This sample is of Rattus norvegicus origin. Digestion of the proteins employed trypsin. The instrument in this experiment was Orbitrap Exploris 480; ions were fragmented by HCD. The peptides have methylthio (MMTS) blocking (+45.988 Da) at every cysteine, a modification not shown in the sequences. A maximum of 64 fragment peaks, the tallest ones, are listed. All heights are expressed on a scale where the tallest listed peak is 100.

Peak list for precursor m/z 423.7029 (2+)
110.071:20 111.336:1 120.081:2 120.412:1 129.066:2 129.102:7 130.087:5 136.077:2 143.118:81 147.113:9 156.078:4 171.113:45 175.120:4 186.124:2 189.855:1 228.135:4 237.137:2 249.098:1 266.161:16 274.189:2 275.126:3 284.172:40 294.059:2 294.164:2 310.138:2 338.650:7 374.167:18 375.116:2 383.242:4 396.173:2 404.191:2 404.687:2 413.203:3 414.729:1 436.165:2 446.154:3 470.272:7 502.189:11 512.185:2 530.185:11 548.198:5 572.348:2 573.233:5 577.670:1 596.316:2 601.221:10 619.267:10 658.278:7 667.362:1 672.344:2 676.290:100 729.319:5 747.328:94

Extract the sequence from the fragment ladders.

The precursor sits at m/z 423.7029 with charge 2+, so the neutral mass is 845.391 Da.

y ions: C-terminus first, starting mass water plus a proton (19.018):
y1 147.113: +128.095 = K
y2 284.172: +137.059 = H
y3 383.242: +99.070 = V
y4 470.272: +87.030 = S
y5 619.267: +148.995 = C(+45.99)
y6 676.290: +57.023 = G
y7 747.328: +71.038 = A
From the last y ion to the whole peptide (MH+): 99.07 = V

The b ladder begins at 1.007 (a proton) and is read from the N-terminus:
b2 171.113: +170.106 = possibly A + V, or G + L/I
b3 228.135: +57.022 = G

The peptide comes out as VAGCSVHK, calculated mass 845.389 Da.

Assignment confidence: 99%
Identified fragments: 676.290 (y6); 747.328 (y7); 143.118 (a2); 171.113 (b2); 284.172 (y2); 110.071 (immonium H); 374.167 (y7^2); 266.161 (y2-H2O); 619.267 (y5); 147.113 (y1); 470.272 (y4); 129.102 (y1-H2O); 658.278 (y6-H2O); 338.650 (y6^2); 729.319 (y7-H2O); 130.087 (y1-NH3); 383.242 (y3); 228.135 (b3); 446.154 (b5-H2O); 129.066 (int(AG)); 310.138 (y5^2); 294.059 (int(GCS)); 237.137 (int(VH))